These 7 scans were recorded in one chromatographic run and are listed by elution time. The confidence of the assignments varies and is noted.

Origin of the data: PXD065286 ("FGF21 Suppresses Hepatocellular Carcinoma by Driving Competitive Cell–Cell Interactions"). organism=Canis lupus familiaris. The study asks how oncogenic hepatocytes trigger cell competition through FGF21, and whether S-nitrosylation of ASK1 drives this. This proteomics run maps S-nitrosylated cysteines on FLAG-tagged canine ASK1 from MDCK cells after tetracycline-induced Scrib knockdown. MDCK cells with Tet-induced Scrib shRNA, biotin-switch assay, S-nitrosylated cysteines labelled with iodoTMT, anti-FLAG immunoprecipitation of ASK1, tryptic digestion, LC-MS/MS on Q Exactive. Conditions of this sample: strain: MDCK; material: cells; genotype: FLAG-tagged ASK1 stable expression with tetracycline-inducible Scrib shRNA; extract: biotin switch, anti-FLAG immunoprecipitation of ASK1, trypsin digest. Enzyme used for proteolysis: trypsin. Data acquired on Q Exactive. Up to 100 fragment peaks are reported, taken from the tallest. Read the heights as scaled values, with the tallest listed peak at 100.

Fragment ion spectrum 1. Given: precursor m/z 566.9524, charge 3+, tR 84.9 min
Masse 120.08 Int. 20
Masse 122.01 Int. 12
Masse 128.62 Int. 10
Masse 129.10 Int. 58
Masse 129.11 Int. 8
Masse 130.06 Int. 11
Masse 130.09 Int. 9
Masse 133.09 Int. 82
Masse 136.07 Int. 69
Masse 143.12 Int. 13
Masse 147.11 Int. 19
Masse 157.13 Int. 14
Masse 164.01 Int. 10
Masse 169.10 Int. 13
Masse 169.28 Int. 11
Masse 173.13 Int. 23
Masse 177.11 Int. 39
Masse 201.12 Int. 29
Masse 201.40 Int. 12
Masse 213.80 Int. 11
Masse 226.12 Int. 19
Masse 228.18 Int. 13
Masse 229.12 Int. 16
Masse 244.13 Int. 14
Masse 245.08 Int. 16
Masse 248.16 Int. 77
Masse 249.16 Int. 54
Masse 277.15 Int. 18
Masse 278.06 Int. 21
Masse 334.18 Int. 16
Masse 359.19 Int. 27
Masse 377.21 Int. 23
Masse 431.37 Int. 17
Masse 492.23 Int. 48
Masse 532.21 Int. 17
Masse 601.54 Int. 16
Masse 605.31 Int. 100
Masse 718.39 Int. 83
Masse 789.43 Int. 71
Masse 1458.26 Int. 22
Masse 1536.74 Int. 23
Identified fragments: y1 +K (147.11); y2 +T (248.16); y3 +E (377.21); y4 +D (492.23); y5 +L (605.31); y6 +I (718.39); y7 +A (789.43); b2 +LY (277.15); b3 +G (334.18); y1-H2O (129.10); y1-NH3 (130.09); y3-H2O (359.19); a2 (249.16); internal SL-CO (173.13); internal SL (201.12); internal GVS-H2O (226.12); internal LD (229.12); internal GVS (244.13); internal DE (245.08); internal C[+45.9877]Q (278.06); immonium Y (136.07)
ID: LYGVSLC[+45.9877]QAILDETK (prob. 90%)

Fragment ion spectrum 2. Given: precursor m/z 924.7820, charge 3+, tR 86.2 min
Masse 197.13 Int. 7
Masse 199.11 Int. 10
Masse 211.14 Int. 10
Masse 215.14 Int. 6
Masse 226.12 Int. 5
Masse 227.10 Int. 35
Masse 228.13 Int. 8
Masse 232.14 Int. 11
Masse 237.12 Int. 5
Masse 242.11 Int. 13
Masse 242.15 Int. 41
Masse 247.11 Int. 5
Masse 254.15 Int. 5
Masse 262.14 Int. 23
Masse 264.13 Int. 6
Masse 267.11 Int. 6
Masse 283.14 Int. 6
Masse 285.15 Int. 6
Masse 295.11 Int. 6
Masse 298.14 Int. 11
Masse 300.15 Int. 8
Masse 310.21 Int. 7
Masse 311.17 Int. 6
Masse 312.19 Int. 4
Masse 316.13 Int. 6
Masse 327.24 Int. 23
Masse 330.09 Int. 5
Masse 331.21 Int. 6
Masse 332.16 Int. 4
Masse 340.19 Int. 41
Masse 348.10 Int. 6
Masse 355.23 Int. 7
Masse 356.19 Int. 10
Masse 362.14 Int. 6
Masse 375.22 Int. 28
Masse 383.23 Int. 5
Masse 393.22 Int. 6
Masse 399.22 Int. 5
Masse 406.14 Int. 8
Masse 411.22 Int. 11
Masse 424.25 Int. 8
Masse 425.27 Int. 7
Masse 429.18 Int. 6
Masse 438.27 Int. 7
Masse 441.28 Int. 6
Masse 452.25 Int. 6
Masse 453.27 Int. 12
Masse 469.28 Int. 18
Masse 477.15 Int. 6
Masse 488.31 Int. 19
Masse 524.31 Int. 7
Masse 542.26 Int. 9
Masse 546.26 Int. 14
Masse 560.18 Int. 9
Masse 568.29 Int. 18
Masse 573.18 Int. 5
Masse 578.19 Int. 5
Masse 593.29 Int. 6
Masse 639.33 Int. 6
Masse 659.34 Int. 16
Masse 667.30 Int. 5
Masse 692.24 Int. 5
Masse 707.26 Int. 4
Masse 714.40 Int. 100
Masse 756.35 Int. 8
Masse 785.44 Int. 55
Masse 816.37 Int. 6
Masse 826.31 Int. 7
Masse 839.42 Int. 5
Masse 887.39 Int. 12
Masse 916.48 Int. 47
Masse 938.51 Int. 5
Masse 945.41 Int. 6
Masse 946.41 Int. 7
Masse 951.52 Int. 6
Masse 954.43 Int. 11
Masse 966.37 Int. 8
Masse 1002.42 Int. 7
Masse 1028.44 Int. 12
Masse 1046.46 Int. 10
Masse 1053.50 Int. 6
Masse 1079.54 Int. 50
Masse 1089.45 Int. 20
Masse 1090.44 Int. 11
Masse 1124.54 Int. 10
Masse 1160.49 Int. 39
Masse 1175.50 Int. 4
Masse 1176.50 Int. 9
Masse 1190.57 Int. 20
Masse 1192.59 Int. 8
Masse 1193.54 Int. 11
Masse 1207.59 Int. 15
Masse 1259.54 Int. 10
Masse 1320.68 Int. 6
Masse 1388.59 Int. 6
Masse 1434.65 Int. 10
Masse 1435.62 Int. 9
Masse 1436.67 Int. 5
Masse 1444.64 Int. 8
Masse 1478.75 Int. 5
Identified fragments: y2 +DK (262.14); y3 +I (375.22); y4 +I (488.31); y6 +PE (714.40); y7 +A (785.44); y7²⁺ (393.22); y8 +M (916.48); y9 +Y (1079.54); y10 +Q (1207.59); y11 +L (1320.68); y13 +GT (1478.75); b3 +LAG (242.15); b4 +I (355.23); b5 +N (469.28); b8 +PC[+45.9877]T (816.37); b9 +E (945.41); b10 +T (1046.46); y10-NH3 (1190.57); b5-NH3 (452.25); b11-NH3 (1176.50); b14-NH3 (1435.62); a4 (327.24); a5 (441.28); internal TL-H2O (197.13); internal PE-CO (199.11); internal TL (215.14); internal PE (227.10); internal IN (228.13); internal YM-CO (267.11); internal GIN (285.15); internal YM (295.11); internal APE (298.14); internal PC[+45.9877]T-H2O (330.09); internal PEI (340.19); internal PC[+45.9877]T (348.10); internal AGIN (356.19); internal APEI (411.22); internal MAPE (429.18); internal PEII (453.27); internal PC[+45.9877]TE (477.15); internal PEIID (568.29); internal PC[+45.9877]TET (578.19); b9 M+1 (946.41)
ID: LAGINPC[+45.9877]TETFTGTLQYMAPEIIDK (prob. 90%)

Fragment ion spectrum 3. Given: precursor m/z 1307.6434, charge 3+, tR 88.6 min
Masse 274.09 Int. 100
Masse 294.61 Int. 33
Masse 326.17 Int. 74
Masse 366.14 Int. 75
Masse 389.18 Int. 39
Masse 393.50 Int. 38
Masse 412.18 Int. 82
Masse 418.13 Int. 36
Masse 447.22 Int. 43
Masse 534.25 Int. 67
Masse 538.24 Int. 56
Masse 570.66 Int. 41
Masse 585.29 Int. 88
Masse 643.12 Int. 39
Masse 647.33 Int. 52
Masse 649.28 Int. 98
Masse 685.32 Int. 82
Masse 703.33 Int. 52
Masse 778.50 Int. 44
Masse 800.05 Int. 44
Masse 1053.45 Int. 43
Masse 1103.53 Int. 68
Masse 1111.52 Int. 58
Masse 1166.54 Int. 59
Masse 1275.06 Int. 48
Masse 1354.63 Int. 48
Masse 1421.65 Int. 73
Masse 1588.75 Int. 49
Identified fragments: none
ID: no peptide assigned

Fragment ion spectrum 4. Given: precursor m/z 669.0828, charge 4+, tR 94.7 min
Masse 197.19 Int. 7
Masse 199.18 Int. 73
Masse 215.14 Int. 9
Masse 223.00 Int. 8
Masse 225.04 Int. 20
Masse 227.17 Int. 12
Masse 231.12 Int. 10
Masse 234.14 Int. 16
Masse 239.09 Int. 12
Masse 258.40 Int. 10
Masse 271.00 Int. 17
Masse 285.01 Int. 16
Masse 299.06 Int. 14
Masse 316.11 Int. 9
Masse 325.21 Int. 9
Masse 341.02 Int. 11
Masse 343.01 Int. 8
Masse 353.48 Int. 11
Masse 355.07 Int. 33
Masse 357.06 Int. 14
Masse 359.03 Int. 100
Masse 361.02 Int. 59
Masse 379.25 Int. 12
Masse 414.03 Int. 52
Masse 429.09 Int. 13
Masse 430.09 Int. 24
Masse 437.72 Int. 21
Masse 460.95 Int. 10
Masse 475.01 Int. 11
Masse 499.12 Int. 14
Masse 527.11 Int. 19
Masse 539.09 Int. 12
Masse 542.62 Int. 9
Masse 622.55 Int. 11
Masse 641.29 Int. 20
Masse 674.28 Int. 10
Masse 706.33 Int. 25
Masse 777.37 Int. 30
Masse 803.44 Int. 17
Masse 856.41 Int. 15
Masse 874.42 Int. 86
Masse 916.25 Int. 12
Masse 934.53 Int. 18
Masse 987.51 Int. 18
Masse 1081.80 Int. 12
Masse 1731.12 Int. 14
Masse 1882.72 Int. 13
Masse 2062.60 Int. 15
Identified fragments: y2 +SK (234.14); y7 (706.33); y8 +A (777.37); y9 +P (874.42); y9²⁺ (437.72); y10 +I (987.51); b2 +LI (227.17); y9-H2O (856.41); a2 (199.18); internal KHL (379.25); internal C[+45.9877]C[+45.9877]D (414.03); internal IC[+45.9877]C[+45.9877]D (527.11)
ID: LIC[+45.9877]C[+45.9877]DILDVLDKHLIPAANTGESK (prob. 90%)

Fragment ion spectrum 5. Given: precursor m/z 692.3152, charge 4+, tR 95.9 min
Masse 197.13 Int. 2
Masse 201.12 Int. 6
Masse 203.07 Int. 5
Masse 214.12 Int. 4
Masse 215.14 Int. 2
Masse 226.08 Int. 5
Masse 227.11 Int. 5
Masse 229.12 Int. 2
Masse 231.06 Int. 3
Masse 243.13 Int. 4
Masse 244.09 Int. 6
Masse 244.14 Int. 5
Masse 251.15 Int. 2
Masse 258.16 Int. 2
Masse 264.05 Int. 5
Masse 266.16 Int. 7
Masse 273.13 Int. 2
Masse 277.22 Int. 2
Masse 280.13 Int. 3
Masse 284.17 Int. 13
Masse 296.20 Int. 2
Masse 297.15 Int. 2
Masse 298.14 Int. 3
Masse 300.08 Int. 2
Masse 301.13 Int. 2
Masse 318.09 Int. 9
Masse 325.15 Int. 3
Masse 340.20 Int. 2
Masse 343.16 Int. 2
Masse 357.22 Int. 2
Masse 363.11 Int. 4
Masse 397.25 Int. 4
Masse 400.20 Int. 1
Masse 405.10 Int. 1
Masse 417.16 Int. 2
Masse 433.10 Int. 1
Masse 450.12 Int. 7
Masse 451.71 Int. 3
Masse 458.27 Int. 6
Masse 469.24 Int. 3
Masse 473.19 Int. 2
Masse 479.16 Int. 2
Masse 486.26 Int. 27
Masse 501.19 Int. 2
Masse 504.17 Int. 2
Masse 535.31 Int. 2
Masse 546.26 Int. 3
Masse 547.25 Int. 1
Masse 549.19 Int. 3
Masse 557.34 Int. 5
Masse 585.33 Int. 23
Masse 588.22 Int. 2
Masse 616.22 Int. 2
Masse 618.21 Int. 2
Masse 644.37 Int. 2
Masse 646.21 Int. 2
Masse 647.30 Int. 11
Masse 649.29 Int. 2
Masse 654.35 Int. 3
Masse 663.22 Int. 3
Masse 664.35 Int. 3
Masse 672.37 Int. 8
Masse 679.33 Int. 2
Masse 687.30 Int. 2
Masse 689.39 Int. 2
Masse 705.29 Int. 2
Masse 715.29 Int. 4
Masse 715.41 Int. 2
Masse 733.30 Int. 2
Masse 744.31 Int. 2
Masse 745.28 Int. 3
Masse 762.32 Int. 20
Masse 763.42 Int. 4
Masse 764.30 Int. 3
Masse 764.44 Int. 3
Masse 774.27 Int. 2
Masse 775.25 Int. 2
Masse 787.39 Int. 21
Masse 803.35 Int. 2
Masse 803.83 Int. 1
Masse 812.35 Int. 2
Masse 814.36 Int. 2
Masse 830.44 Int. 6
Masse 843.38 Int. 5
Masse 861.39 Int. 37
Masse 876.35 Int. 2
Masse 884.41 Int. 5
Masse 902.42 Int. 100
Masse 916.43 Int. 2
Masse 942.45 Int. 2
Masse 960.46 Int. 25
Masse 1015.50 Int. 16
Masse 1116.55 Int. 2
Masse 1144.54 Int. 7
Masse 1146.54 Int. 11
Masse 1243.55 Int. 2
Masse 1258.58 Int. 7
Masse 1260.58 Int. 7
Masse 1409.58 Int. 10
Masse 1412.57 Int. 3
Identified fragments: y2 +HK (284.17); y3 +L (397.25); y5 +TC[+45.9877] (647.30); y6 +D (762.32); y7 +V (861.39); y8 +V (960.46); y9 +W (1146.54); y10 +N (1260.58); y11 +C[+45.9877] (1409.58); y11²⁺ (705.29); b2 +SR (244.14); b3 +L (357.22); b4 +E (486.26); b5 +V (585.33); b6 +S (672.37); b7 +D (787.39); b8 +D (902.42); b8²⁺ (451.71); b9 +L (1015.50); b10 +E (1144.54); b11 +N (1258.58); b12²⁺ +V (679.33); y2-H2O (266.16); y6-H2O (744.31); y7-H2O (843.38); y8-H2O (942.45); y10-NH3 (1243.55); b2-NH3 (227.11); b3-NH3 (340.20); b4-NH3 (469.24); b6-H2O (654.35); b8-H2O (884.41); a4 (458.27); a5 (557.34); a6 (644.37); a10 (1116.55); internal EV-CO (201.12); internal SD (203.07); internal NV (214.12); internal LE-CO (215.14); internal EN-H2O (226.08); internal EV (229.12); internal DD (231.06); internal LE (243.13); internal EN (244.09); internal LH (251.15); internal C[+45.9877]N (264.05); internal NW-CO (273.13); internal SDD-H2O (300.08); internal NW (301.13); internal SDD (318.09); internal ENV-H2O (325.15); internal ENV (343.16); internal NVC[+45.9877] (363.11); internal NWV (400.20); internal VSDD (417.16); internal C[+45.9877]NW (450.12); internal DTC[+45.9877]L (479.16); internal TC[+45.9877]LH (501.19); internal VC[+45.9877]NW (549.19)
ID: SRLEVSDDLENVC[+45.9877]NWVVDTC[+45.9877]LHK (prob. 90%)

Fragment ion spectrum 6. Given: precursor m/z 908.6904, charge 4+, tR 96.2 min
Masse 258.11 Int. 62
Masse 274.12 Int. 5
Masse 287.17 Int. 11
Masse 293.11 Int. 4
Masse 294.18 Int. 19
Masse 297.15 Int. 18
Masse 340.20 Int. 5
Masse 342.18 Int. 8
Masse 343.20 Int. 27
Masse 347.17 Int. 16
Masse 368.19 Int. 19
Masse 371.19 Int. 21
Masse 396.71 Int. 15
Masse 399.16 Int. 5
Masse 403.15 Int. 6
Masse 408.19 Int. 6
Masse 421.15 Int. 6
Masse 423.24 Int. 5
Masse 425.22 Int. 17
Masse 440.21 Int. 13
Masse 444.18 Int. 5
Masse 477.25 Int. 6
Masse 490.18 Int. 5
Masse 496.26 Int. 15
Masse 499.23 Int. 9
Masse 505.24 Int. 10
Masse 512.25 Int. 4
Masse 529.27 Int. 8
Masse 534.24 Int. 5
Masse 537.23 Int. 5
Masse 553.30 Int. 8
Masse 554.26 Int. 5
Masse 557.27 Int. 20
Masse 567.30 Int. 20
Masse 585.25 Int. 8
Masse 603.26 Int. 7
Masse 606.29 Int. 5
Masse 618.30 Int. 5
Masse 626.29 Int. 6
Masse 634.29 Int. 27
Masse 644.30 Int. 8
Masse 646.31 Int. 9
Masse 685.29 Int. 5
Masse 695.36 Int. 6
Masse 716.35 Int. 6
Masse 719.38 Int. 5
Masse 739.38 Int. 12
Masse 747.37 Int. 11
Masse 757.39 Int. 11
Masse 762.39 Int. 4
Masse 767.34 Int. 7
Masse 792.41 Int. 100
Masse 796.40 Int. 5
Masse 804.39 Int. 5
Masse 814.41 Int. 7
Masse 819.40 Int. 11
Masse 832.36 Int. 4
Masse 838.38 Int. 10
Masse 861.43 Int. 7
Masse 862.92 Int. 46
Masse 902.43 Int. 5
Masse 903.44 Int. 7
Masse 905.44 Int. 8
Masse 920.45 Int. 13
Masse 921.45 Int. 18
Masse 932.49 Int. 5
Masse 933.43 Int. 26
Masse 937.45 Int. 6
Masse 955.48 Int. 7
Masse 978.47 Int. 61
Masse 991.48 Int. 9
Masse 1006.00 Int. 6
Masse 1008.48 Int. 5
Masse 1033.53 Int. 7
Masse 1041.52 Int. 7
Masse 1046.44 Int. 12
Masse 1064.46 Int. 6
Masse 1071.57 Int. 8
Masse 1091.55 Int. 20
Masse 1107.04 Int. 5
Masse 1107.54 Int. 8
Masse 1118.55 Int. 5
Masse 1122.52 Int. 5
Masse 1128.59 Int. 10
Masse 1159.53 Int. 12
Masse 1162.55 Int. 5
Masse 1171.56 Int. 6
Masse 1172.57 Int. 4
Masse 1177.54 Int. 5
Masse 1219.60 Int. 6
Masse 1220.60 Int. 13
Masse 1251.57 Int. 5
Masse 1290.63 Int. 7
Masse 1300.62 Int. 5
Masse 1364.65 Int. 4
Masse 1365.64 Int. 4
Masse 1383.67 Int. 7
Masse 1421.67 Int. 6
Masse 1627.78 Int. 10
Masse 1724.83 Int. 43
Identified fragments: y2 +FK (294.18); y3 +M (425.22); y4 +A (496.26); y5 +A (567.30); y6 +Q (695.36); y7 +P (792.41); y7²⁺ (396.71); y8 +E (921.45); y9 +G (978.47); y10 +L (1091.55); y11 +E (1220.60); y12 +Y (1383.67); y14 +PF (1627.78); y15 +P (1724.83); y15²⁺ (862.92); y17²⁺ +GK (955.48); y18²⁺ +T (1006.00); y19²⁺ +A (1041.52); y20²⁺ +M (1107.04); y21²⁺ +E (1171.56); b3 +AAD (258.11); b4 +I (371.19); b5 +W (557.27); b6 +S (644.30); b7 +L (757.39); b8 +G (814.41); b10 +C[+45.9877]T (1064.46); b11 +I (1177.54); b12 +I (1290.63); y8-H2O (903.44); y12-H2O (1365.64); y21-H2O²⁺ (1162.55); b6-H2O (626.29); b7-H2O (739.38); b8-H2O (796.40); b10-H2O (1046.44); b11-H2O (1159.53); a4 (343.20); a5 (529.27); internal WS (274.12); internal TGK (287.17); internal YE (293.11); internal PQA (297.15); internal PPF (342.18); internal PQAA (368.19); internal PQAAM (499.23); internal PPFY (505.24); internal PFYE (537.23); internal PPFYE (634.29); internal PPFYEL (747.37); y20²⁺ M+1 (1107.54)
ID: AADIWSLGC[+45.9877]TIIEMATGKPPFYELGEPQAAMFK (prob. 90%)

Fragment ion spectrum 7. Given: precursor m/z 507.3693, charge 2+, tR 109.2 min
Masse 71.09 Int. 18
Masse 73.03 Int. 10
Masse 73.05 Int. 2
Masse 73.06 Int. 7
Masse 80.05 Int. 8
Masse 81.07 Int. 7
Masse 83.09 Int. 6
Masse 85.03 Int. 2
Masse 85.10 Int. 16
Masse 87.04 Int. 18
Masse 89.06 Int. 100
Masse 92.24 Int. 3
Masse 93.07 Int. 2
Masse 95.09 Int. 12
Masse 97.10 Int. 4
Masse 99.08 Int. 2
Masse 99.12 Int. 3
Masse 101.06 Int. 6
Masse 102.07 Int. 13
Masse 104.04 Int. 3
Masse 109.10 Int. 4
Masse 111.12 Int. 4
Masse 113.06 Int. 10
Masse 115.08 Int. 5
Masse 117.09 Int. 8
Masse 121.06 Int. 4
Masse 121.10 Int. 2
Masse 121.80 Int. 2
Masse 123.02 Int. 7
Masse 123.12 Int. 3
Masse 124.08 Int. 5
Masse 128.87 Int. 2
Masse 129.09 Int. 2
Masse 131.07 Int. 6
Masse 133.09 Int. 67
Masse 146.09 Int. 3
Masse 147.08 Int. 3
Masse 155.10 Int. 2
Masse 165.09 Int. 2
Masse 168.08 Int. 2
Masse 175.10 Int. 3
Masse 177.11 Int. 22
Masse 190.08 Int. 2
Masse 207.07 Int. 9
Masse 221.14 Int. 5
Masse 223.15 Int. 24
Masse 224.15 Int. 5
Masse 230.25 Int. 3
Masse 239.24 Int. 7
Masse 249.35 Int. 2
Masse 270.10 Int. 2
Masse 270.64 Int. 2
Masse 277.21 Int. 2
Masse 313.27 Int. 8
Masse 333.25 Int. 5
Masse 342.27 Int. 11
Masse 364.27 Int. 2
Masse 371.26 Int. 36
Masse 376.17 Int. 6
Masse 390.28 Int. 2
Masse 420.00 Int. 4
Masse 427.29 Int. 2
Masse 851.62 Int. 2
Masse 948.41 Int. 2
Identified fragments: none
ID: no reliable match